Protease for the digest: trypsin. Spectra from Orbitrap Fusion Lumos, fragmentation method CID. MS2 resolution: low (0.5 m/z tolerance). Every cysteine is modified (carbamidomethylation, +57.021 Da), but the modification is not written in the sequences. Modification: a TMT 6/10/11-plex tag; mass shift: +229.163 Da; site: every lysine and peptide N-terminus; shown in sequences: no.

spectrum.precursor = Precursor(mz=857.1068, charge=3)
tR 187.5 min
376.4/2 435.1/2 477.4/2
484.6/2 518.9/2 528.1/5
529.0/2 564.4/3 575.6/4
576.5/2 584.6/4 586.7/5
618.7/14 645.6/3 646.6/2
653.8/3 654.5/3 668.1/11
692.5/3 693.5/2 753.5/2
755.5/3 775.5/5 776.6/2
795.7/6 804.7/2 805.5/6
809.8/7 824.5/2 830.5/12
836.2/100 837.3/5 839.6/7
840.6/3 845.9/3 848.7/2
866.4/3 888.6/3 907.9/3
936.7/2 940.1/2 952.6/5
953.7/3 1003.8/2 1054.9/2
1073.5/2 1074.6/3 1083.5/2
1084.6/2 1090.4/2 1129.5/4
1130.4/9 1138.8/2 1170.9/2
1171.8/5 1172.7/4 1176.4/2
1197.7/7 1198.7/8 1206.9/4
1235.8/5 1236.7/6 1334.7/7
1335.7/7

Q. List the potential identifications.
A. MTITEFMNHPWIM[+15.9949]QSTK (confidence 0.99)

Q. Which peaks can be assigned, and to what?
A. 618.7 is y8(2+); 668.1 is b9(2+); 1197.7 is b8; 1334.7 is b9; 1335.7 is b9 M+1; 839.6 is y5; 805.5 is b5; 1235.8 is y8; 692.5 is y4; 564.4 is y3; 840.6 is y5 M+1; 1083.5 is b7; 376.4 is y1; 477.4 is y2; 1138.8 is y7; 693.5 is y4 M+1

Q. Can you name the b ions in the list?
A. b5, b7, b8 and b9.

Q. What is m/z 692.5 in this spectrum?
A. That's y4 at m/z 692.5, in other words the last 4 residues (QSTK), charge 1+.